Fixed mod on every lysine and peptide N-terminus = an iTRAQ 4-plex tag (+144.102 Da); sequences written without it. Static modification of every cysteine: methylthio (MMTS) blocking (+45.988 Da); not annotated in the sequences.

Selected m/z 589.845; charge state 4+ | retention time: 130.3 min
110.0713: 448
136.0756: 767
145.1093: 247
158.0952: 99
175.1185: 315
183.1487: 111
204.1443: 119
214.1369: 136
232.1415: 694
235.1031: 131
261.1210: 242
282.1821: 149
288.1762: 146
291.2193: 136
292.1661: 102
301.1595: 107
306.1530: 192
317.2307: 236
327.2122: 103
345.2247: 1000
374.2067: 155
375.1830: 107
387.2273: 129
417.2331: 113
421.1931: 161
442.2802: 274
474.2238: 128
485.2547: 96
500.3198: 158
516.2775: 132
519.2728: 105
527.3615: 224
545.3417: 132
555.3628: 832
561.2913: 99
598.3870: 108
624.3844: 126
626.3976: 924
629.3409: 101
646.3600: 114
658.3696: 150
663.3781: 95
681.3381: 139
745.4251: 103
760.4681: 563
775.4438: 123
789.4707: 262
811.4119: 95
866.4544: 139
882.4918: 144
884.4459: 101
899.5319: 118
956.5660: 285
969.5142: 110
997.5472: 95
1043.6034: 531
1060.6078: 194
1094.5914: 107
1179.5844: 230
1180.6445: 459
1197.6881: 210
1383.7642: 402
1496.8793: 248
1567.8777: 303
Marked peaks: 175.1185 -> y1 +R, 760.4681 -> y6, 1197.6881 -> y10, 1496.8793 -> y13 +LSV, 1567.8777 -> y14 +A, 232.1415 -> b1 +S, 345.2247 -> b2 +I, 442.2802 -> b3 +P, 555.3628 -> b4 +L, 626.3976 -> b5 +A, 789.4707 -> b6 +Y, 1060.6078 -> b9 +ALS, 1383.7642 -> b12 +VHS, 158.0952 -> y1-NH3, 899.5319 -> y7-NH3, 956.5660 -> y8-NH3, 1043.6034 -> y9-NH3, 1180.6445 -> y10-NH3, 775.4438 -> y14-H2O++, 327.2122 -> b2-H2O, 204.1443 -> a1, 317.2307 -> a2, 261.1210 -> int(PY), 282.1821 -> int(PLA), 301.1595 -> int(SGR), 374.2067 -> int(PYI), 516.2775 -> int(PLAYA), 110.0713 -> Imm-H, 136.0756 -> Imm-Y, 145.1093 -> tag ion
Top candidate: SIPLAYALSVHSGRPYIVLR [almost certain]
Formula: C107[13C]3H178N29[15N]O27
Explained intensity: 71%
Cleavages seen: 12 of 19
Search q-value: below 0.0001
Order taken from the database: L8-S9, H11-S12, G13-R14, P15-L19

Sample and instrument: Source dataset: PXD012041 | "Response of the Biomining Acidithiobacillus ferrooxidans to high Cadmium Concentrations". The biological source of the sample is Acidithiobacillus ferrooxidans ATCC 53993. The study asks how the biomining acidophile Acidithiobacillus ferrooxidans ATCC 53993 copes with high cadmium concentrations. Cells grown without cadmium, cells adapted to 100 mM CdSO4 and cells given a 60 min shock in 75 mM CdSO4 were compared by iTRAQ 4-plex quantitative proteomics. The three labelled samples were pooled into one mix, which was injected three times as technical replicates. Conditions of this sample: strain: ATCC 53993; material: cells; itraq mix: control (114), adapted to 100 mM CdSO4 (115), 60 min shock in 75 mM CdSO4 (116). Proteolysis was carried out with trypsin. The spectra were recorded on TripleTOF 5600.